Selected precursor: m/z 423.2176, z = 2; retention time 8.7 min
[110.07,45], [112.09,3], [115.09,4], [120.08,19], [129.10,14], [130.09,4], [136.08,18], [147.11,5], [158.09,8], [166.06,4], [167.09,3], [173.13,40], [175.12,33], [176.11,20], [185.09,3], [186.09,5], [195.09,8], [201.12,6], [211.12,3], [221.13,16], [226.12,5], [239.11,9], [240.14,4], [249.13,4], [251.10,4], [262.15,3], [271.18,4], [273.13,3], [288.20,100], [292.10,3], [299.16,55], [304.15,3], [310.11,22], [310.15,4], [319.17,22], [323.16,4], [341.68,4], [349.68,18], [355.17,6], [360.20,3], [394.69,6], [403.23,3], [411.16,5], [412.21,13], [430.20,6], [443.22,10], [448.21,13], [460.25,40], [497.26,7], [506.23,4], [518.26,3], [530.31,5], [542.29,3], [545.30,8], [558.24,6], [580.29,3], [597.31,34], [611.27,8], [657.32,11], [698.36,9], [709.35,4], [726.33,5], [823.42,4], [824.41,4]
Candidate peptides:
* FTHGDIR, very high
Molecular formula: C37H56N12O11 | Calculated mass: 844.4192 Da | Bond coverage: 6 of 6 | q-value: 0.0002 | Taxon: Bos taurus | Neutral mass: 844.421 Da | Residues whose order the peaks leave open: none
Explained peaks: y1 +R (175.12), y2 +I (288.20), y3 +D (403.23), y4 +G (460.25), y5 +H (597.31), y5(2+) (299.16), y6 +T (698.36), y6(2+) (349.68), b2 +FT (249.13), b5 +HGD (558.24), y1-17 (158.09), y2-17 (271.18), y4-17 (443.22), y5-17 (580.29), a2 (221.13), int(HG-28) (167.09), int(HG) (195.09), int(TH-28) (211.12), int(TH) (239.11), int(HGD) (310.11), int(THGD) (411.16), H immonium (110.07), R-17 immonium (112.09), F immonium (120.08)

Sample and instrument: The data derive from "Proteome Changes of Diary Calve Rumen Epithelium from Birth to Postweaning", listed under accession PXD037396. Organism(s): Bos taurus. The study follows how the rumen epithelium of dairy calves changes in protein make-up from birth to after weaning. Male Holstein calves were sampled at day 0, 30, 60 and 90 of age, five per age. Their rumen epithelium was profiled by label-free shotgun proteomics. Conditions of this sample: strain: Holstein; material: rumen epithelium. The peptides result from digestion with trypsin. Note that the data were acquired on Q Exactive HF with HCD fragmentation.